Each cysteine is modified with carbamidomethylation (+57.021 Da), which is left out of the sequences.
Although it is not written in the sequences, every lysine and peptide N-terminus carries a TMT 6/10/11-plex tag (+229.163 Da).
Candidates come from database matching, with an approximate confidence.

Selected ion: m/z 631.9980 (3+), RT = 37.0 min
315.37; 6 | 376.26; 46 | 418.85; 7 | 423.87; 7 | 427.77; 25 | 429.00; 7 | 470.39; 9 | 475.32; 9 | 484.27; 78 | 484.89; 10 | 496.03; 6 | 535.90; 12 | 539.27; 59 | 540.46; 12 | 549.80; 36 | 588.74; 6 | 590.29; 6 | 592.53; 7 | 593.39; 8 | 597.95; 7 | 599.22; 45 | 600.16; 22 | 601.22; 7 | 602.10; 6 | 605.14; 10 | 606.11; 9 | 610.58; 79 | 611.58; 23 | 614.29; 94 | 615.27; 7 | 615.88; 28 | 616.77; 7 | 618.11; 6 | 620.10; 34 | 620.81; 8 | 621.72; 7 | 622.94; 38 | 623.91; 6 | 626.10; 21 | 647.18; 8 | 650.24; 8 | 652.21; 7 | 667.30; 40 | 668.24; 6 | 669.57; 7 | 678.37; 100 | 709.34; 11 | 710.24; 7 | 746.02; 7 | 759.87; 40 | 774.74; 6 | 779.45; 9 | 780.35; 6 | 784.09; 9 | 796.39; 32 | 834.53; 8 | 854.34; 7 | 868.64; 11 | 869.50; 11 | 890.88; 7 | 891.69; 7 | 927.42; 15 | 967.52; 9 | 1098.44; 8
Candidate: QEHTELMEQYK
Match confidence: confident
Runners-up: none close
Error: +0.7 ppm; Bond coverage: 6 of 10; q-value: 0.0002; Measured neutral mass: 1892.972 Da
Labelled peaks:
y1	376.26
y2	539.27
y3	667.30
y4	796.39
y5	927.42
b5	854.34
b5++	427.77
b6	967.52
b6++	484.27
b7	1098.44
b7++	549.80
b8++	614.29
b9++	678.37
b10++	759.87
y4-NH3	779.45
b6-H2O++	475.32
precursor-H2O+++	626.10
y2 M+1	540.46
y3 M+1	668.24
y4-NH3 M+1	780.35

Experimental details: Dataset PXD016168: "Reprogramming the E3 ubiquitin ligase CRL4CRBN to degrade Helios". The sample was sourced from Homo sapiens. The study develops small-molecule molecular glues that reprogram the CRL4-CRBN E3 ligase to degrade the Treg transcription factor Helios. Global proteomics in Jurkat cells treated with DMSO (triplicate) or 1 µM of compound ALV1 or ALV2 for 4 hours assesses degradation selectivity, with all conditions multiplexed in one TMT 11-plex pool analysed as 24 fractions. Sample conditions: run type: fraction series; strain: Jurkat; material: cells; health: T-cell acute lymphoblastic leukemia cell line; time: 4 hours; tmt channels: vehicle (DMSO) x3, ALV1 1 µM, ALV2 1 µM; fraction: 1. The peptides come from proteins digested with trypsin. Acquired on Orbitrap Fusion Lumos with CID. The fragment scans are low resolution (about ±0.5 m/z).